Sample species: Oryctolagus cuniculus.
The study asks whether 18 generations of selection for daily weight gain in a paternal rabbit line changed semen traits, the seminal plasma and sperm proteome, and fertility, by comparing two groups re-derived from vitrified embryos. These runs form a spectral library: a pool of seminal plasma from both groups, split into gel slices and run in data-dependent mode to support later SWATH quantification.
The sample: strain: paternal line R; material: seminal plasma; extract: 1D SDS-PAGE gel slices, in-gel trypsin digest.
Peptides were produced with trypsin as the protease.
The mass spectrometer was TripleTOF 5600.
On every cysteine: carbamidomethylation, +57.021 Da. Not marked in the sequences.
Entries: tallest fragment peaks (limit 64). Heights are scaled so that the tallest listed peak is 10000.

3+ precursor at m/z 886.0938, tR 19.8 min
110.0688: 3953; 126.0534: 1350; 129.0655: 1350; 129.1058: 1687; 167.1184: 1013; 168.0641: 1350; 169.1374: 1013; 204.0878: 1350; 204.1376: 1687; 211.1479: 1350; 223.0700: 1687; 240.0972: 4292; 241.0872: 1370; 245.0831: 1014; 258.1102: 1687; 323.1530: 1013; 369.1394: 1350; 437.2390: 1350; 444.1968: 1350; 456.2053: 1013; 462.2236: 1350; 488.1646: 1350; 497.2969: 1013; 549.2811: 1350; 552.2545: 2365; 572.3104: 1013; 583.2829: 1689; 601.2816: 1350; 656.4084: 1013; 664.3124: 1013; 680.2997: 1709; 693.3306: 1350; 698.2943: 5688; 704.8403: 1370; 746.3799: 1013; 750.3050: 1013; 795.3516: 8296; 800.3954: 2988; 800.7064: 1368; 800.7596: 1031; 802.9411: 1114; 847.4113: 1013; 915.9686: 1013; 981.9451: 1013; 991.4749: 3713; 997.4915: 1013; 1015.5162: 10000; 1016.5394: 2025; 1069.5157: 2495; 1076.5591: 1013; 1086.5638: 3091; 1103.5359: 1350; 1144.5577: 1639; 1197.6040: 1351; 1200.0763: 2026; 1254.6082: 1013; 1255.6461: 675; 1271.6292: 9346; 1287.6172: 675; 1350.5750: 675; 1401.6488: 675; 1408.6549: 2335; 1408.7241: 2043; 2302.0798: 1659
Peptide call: EQPPLEDQDPVHGQAPATRQEEGK
P(correct): 90%
Modified residues: none
Chemical formula: C111H174N34O42
Theoretical neutral mass: 2655.2525 Da
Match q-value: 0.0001
From protein: Uncharacterized protein (U3KPB9)
Position in protein: 933-956
Taxon: Oryctolagus cuniculus
Neutral mass: 2655.260 Da
Ions assigned:
  110.07 imm. H
  204.14 y2+
  240.10 b2-H2O+
  258.11 b2+
  437.24 int. PPLE
  462.22 y4+
  488.16 int. EDQD
  693.33 b12++
  698.29 int. PLEDQD
  704.84 y13++
  746.38 y6+
  800.40 y22+++
  847.41 y7+
  997.49 y9-H2O+
  1015.52 y9+
  1069.52 y10-NH3+
  1086.56 y10+
  1197.60 y11-NH3+
  1200.08 y22++
  1254.61 y12-NH3+
  1271.63 y12+
  2302.08 y21+